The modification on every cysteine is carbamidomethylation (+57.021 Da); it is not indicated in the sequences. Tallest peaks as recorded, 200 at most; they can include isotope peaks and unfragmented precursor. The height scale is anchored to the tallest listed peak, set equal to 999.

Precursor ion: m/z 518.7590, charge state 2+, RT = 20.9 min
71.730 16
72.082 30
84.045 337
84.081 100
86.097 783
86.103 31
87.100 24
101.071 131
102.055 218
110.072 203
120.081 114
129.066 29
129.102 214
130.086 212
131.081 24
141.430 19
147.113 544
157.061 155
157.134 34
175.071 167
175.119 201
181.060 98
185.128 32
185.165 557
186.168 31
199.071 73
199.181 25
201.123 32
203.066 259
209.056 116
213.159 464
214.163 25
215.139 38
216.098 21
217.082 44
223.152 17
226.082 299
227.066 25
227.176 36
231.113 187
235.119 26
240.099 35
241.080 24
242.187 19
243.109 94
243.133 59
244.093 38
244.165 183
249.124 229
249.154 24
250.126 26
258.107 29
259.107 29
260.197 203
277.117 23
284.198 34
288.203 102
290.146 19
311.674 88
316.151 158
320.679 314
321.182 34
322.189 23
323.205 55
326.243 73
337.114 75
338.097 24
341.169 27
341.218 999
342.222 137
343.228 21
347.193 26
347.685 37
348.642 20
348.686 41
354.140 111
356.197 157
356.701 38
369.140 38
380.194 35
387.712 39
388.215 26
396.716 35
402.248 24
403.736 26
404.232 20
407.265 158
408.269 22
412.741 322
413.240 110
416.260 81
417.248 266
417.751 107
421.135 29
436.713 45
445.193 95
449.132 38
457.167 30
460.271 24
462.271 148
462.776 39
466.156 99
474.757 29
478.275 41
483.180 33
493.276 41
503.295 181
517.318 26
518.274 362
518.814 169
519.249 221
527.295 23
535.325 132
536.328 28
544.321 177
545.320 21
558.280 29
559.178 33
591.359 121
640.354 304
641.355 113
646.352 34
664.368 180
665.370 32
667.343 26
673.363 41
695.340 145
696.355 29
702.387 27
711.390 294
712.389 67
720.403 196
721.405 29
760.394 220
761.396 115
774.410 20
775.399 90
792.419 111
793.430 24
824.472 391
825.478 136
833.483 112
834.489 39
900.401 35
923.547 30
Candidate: EFSEQQLR
Est. probability: 90%
Runners-up: ENQEQFLK via the M+1 peak, 5%
More than one sequence is compatible with the scan.
Molecular formula: C44H69N13O16
Calculated monoisotopic mass: 1035.4985 Da
Explained intensity: 18%
Backbone bonds with an ion: 6 of 7
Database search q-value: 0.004
Protein match: Calponin-homology (CH) domain-containing protein (PSYICH_LOCUS6789, A0A9P0GE06)
Organism: Psylliodes chrysocephalus
Precursor neutral mass: 1035.503 Da
Order taken from the database: E1-F2
Marked peaks, assuming the first: 84.045 imm(E-H2O), 86.097 imm(L/I), 87.100 imm(L/I) M+1, 101.071 imm(Q), 102.055 a1, 120.081 imm(F), 175.119 y1, 249.124 a2, 250.126 a2 M+1, 259.107 b2-H2O, 277.117 b2, 288.203 y2, 416.260 y3, 527.295 y4-NH3, 544.321 y4, 545.320 y4 M+1, 673.363 y5, 760.394 y6, 761.396 y6 M+1
Likely also present: IVLAHTNLR/2 at m/z 518.82, with 213.159 b2, 326.243 b3, 402.248 y3, 503.295 y4, 640.354 y5, 711.390 y6, 824.472 y7, 923.547 y8

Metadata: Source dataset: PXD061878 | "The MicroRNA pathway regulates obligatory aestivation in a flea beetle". Origin (species): Psylliodes chrysocephalus. The sample: material: whole body, adult females (pool of 4). The proteins had been digested by trypsin. How were the spectra acquired? On Q Exactive, using HCD.